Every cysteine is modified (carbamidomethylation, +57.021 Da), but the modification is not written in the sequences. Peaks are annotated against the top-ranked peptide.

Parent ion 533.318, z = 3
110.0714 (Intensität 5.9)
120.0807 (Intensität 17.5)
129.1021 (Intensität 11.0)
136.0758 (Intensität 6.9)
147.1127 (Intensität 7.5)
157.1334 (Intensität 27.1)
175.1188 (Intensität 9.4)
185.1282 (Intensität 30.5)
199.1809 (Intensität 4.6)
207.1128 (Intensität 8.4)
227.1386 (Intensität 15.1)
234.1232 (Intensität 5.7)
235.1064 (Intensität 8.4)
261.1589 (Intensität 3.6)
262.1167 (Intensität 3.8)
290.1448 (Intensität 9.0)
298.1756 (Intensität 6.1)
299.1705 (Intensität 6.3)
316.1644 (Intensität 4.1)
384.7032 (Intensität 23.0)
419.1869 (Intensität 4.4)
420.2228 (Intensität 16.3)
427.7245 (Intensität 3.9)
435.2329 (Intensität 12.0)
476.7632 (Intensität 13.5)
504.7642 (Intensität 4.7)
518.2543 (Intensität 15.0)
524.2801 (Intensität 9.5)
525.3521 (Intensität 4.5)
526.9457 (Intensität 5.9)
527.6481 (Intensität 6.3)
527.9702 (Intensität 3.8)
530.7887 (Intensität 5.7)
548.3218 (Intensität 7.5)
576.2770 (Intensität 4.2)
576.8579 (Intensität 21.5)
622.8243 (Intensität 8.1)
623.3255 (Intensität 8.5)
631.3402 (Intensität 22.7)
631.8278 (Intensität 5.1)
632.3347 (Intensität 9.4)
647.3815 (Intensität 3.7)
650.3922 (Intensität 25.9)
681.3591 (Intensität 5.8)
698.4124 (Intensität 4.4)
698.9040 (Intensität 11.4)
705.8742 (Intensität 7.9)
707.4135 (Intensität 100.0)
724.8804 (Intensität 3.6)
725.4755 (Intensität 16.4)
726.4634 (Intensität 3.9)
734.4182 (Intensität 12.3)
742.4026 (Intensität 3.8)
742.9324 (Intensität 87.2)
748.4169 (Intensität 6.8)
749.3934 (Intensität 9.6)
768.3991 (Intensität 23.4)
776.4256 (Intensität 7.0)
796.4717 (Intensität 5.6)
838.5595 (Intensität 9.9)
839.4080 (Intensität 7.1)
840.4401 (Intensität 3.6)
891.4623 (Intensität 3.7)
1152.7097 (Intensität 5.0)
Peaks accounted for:
y1 +K: 147.1127
y4 +HLK: 525.3521
y10: 1152.7097
y10++: 576.8579
y11++ +F: 650.3922
y12++ +N: 707.4135
y13++ +A: 742.9324
b2 +IA: 185.1282
b3 +N: 299.1705
y1-H2O: 129.1021
y12-H2O++: 698.4124
y12-NH3++: 698.9040
y13-NH3++: 734.4182
a2: 157.1334
precursor-NH3+++: 527.6481
int FS-CO: 207.1128
int NF-CO: 234.1232
int FS: 235.1064
int NF: 262.1167
H immonium: 110.0714
F immonium: 120.0807
Leading candidate: IANFSNLISLHLKK (confident)
PTMs: none
Explained intensity: 53%
Bond coverage: 6 of 13

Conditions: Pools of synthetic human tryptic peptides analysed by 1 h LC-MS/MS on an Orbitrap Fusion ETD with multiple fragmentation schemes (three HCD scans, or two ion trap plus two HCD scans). Recorded for this sample: run type: standard. Fragmentation was carried out by HCD. Source: synthetic peptides.